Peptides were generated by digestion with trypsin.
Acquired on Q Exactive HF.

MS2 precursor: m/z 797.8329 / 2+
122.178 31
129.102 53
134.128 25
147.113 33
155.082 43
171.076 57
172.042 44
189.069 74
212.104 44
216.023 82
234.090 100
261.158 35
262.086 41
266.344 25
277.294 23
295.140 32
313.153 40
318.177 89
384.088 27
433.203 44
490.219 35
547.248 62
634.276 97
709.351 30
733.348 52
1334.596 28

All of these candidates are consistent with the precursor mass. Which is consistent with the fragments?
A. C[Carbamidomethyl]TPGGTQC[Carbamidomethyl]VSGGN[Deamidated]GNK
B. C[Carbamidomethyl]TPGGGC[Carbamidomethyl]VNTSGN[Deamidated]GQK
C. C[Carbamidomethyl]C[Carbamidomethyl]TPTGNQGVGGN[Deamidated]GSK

Option A. Matching the b and y ions to the spectrum gives 9 for A, 2 for B and 1 for C.

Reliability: confident, 98%
Annotated peaks: y1-H2O+ at 129.102 | y1+ at 147.113 | internal PG at 155.082 | internal PGG at 212.104 | a2+ at 234.090 | y2+ at 261.158 | b2+ at 262.086 | internal TPGG at 313.153 | y3+ at 318.177 | y4+ at 433.203 | y5+ at 490.219 | y6+ at 547.248 | y7+ at 634.276 | y8+ at 733.348